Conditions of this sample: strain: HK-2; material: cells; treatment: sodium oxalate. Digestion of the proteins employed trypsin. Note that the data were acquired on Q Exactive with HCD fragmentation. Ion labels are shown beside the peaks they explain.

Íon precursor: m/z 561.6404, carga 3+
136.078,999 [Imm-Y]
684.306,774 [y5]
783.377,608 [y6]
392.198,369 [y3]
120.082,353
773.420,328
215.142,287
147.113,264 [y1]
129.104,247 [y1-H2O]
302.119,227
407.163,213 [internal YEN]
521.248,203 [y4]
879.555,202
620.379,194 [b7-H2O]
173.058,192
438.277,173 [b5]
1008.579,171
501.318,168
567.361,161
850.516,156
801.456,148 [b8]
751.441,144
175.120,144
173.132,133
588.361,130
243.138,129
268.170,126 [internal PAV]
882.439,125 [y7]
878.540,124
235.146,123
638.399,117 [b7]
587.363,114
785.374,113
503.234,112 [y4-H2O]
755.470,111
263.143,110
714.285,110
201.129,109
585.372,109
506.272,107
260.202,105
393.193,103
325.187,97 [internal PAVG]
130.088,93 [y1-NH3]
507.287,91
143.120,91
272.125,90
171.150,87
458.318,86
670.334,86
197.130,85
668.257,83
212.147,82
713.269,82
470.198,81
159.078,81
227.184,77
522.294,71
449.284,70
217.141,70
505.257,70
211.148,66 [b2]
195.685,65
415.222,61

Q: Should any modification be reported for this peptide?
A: No, nothing to report.

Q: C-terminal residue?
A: K = lysine.

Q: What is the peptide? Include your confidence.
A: LPAVGISYVVYENMK
ID confidence: near certain, 99%

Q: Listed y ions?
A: y1, y3, y4, y5, y6 and y7.

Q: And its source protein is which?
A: Mitochondrial adenyl nucleotide antiporter SLC25A24 (SLC25A24, Q6NUK1), residues 455 to 469.

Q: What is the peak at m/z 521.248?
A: The annotation at m/z 521.248 is y4, which stands for the last 4 residues (ENMK), charge 1+.

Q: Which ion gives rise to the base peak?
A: m/z: 136.078 | Ion: Imm-Y | Description: the immonium ion of tyrosine